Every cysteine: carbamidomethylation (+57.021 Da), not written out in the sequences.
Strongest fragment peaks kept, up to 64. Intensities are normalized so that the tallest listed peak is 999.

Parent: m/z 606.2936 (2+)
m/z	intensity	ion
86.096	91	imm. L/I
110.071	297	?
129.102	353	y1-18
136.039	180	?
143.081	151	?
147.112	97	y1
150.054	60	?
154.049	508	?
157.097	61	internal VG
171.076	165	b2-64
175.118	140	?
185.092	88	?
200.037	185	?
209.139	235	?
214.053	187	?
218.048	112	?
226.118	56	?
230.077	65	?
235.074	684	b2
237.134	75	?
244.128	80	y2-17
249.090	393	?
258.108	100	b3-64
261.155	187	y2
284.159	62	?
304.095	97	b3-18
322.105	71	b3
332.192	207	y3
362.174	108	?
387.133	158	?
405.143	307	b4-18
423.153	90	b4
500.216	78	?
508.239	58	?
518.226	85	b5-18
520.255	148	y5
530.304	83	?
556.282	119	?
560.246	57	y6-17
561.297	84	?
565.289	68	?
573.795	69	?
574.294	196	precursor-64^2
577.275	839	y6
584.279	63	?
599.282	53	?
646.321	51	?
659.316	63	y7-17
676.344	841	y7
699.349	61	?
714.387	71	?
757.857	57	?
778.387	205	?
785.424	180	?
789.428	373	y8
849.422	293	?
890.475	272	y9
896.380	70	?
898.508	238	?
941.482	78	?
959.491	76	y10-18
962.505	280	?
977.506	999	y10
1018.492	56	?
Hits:
#1 SM(ox)STIVGGMANK: confident
Calculated monoisotopic mass: 1210.5686 Da
Bond coverage: 9 of 11
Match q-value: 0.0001
Protein: Undecaprenyl-diphosphatase (uppP, A0A2M8MAB4)
Position in protein: 160-171
Observed mass: 1210.573 Da
Residues the ladder does not order: S1-M2, G8-M9
Probably co-isolated: TM(ox)IATM(ox)LNQR/2 at m/z 605.80, with y1 175.12, b2 249.09, b3 362.17, y4 530.30, y6 778.39, y7 849.42, y8 962.51

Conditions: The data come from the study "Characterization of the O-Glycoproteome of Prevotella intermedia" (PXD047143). Species sampled: Prevotella intermedia ATCC 25611 = DSM 20706. The proteins had been digested by trypsin. The measurements were made on Orbitrap Fusion Lumos.